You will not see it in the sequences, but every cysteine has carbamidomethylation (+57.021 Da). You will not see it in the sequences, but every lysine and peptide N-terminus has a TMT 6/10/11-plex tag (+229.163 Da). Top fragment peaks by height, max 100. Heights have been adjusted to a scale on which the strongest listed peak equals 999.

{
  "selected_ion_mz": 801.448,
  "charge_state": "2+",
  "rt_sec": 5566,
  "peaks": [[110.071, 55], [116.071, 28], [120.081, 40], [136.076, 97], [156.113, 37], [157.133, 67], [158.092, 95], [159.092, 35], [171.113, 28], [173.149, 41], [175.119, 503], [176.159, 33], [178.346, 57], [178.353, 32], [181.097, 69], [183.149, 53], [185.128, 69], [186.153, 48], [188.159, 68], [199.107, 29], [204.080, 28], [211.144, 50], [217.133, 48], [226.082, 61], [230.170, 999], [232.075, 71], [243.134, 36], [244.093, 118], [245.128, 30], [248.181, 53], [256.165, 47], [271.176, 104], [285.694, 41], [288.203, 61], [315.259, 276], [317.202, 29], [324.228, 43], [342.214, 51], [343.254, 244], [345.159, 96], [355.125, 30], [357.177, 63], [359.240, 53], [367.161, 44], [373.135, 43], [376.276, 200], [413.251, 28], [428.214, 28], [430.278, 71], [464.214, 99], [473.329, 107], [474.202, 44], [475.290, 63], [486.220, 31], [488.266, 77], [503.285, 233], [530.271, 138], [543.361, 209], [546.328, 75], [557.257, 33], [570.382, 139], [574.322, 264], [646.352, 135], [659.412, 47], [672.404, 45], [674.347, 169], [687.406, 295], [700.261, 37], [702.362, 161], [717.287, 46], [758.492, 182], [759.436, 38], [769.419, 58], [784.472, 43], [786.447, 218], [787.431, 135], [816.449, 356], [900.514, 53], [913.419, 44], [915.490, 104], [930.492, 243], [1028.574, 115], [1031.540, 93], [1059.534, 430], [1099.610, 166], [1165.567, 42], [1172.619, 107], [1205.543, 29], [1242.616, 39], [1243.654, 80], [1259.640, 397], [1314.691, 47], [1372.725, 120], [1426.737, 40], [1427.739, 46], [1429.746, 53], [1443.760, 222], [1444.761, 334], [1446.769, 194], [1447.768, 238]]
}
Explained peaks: y_1 +R = 175.119 | y_2 +L = 288.203 | y_3 +A = 359.240 | y_4 +A = 430.278 | y_5 +L = 543.361 | y_6 +E = 672.404 | y_7 +N = 786.447 | y_8 +E = 915.490 | y_9 +L = 1028.574 | y_10 +A = 1099.610 | y_11 +C = 1259.640 | b_1 +I = 343.254 | b_2 +C = 503.285 | b_3 +A = 574.322 | b_4 +L = 687.406 | b_5 +E = 816.449 | b_6 +N = 930.492 | b_7 +E = 1059.534 | b_8 +L = 1172.619 | b_9 +A = 1243.654 | b_10 +A = 1314.691 | y_1-NH3 = 158.092 | y_2-NH3 = 271.176 | y_3-NH3 = 342.214 | y_4-NH3 = 413.251 | y_7-NH3 = 769.419 | y_11-NH3 = 1242.616 | a_1 = 315.259 | a_2 = 475.290 | a_3 = 546.328 | a_4 = 659.412 | a_7 = 1031.540 | internal-AL-CO = 157.133 | internal-AL = 185.128 | internal-CA-CO = 204.080 | internal-EN-H2O = 226.082 | internal-CA = 232.075 | internal-LE = 243.134 | internal-EN = 244.093 | internal-LAA = 256.165 | internal-CAL = 345.159 | internal-ENE-H2O = 355.125 | internal-LEN = 357.177 | internal-ENE = 373.135 | internal-ALEN = 428.214 | internal-CALE = 474.202 | internal-LENE = 486.220 | whole tag = 230.170
Best match: ICALENELAALR - 99%
Chemical formula: C66[13C]4H121N18[15N]O21S
Monoisotopic mass: 1600.8810 Da
Matched intensity: 62%
Backbone bonds with an ion: 11 of 11
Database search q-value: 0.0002
From protein: Mitochondrial fission regulator 1 (MTFR1, Q15390)
Stretches of unproven order: none

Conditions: Species listed for the study: Homo sapiens and Mus musculus. The study profiles proteome, phosphoproteome and enriched kinome of estrogen receptor-positive breast cancer patient-derived xenograft tumors, including ESR1 fusion-driven models, to find kinase reprogramming that could be targeted. Tumors were compared in multiplexed TMT experiments with deep fractionation and by targeted kinobead assays. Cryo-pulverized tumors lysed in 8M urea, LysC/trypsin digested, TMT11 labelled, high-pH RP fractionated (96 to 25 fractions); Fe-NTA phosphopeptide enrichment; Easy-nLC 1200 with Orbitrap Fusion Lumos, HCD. Sample conditions: material: patient-derived xenograft tumor; clinical group: ER-positive breast cancer; fraction: 04. Protein digestion was performed with trypsin. Spectra were acquired by HCD fragmentation.